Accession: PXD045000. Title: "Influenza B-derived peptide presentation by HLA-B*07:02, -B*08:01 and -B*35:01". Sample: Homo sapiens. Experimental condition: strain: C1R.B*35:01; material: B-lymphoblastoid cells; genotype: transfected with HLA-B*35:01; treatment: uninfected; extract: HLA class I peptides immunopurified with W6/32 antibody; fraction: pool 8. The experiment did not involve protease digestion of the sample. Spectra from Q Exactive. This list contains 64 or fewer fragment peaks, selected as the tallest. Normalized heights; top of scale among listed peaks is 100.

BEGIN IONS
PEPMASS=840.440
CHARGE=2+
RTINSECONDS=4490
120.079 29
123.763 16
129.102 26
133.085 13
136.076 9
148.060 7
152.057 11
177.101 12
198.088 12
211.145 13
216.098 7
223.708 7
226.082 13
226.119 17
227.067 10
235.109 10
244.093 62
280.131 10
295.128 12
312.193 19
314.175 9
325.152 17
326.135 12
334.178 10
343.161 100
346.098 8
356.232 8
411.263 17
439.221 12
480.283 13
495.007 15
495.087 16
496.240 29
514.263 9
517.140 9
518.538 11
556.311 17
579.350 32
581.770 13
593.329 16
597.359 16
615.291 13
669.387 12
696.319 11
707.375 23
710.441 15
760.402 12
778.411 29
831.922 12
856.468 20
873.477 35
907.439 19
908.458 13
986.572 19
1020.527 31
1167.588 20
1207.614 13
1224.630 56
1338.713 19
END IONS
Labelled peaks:
* 148.060 = y1+ +E
* 295.128 = y2+ +F
* 593.329 = y5+ +KIG
* 707.375 = y6+ +N
* 778.411 = y7+ +A
* 907.439 = y8+ +E
* 1020.527 = y9+ +L
* 1167.588 = y10+ +F
* 1224.630 = y11+ +G
* 244.093 = b2+ +QD
* 343.161 = b3+ +V
* 760.402 = y7-H2O+
* 1207.614 = y11-NH3+
* 226.082 = b2-H2O+
* 227.067 = b2-NH3+
* 325.152 = b3-H2O+
* 326.135 = b3-NH3+
* 439.221 = b4-NH3+
* 496.240 = b5-NH3+
* 216.098 = a2+
* 831.922 = precursor-NH3++
* 120.079 = Imm-F
Best match: QDVLGFLEANKIGFE - near certain
Monoisotopic mass: 1678.8566 Da | Bond coverage: 11 of 14 | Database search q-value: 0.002 | Source protein: Adapter SH3BGRL (SH3BGRL, O75368) | Organism: Homo sapiens | Precursor neutral mass: 1678.865 Da